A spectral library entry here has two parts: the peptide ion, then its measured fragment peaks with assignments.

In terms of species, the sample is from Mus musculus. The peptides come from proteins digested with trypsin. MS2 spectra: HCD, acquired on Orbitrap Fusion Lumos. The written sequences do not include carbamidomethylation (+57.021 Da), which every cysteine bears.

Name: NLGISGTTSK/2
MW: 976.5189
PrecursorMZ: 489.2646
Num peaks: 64
120.081 124
129.102 484 y1-H2O
130.086 149 y1-NH3
136.076 124
147.113 297 y1
155.119 76
157.134 115
159.076 111
175.119 83
178.257 71
183.113 133
183.149 46
183.302 44
187.071 73
200.139 879 a2
220.927 46
228.134 397 b2
244.166 79
262.938 65
265.960 201
280.947 278
282.180 62
285.156 119 b3
312.919 859
324.695 69
335.193 64 y3
339.943 128
354.930 185
355.939 105
371.957 161
400.985 271
404.223 52
418.995 558
428.290 65
436.246 41 y4
461.243 45
463.244 45
471.740 56
472.245 126
480.239 67
480.734 70
482.922 65
493.265 115 y5
519.264 68
522.266 63
532.275 173
551.332 174
562.280 55 y6-H2O
577.286 59
579.284 152
580.293 397 y6
583.318 60
633.338 61
693.378 140 y7
706.327 46
710.890 46
720.370 96
732.384 72 y8-H2O
750.400 999 y8
793.372 82
815.395 59
873.469 165
931.262 46
947.415 52
Posterior probability: 99%